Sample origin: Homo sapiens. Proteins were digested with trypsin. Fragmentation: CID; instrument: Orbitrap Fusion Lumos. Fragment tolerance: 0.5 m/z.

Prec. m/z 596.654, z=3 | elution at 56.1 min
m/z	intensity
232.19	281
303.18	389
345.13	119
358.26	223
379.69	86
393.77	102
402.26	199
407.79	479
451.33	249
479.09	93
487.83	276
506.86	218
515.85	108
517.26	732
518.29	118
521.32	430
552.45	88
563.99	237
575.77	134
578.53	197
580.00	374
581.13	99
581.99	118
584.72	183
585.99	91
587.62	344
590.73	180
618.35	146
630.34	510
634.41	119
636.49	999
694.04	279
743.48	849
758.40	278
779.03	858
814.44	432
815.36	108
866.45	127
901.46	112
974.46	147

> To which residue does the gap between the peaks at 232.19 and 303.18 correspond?
A gap of 70.99 fits alanine (A), residue mass 71.04.

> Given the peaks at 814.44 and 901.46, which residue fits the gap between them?
Here the gap is 87.02, a match for serine (S) with its residue mass of 87.03.

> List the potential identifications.
* [+304.2071]-SEPPVSEQLDVAGR	0.99

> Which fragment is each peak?
636.49	b9^2+
779.03	b12^2+
743.48	b11^2+
517.26	y5
630.34	y6
407.79	b5^2+
814.44	b5
521.32	b2
303.18	y3
580.00	b8^2+
232.19	y2
694.04	b10^2+
758.40	y7
487.83	y9^2+
506.86	b7-18^2+
402.26	y4
590.73	p-18^3+
974.46	y9
618.35	b3
634.41	y12^2+
518.29	y5 M+1
901.46	b6
815.36	b5 M+1
515.85	b7^2+
585.99	y11^2+
379.69	y7^2+

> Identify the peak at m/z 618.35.
The annotation at m/z 618.35 is b3, which stands for the first 3 residues (SEP), charge 1+.

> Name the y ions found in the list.
y2, y3, y4, y5, y6, y7, y9, y11 and y12.

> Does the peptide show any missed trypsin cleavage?
Zero.

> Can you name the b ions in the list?
b2, b3, b5, b6, b7, b8, b9, b10, b11 and b12.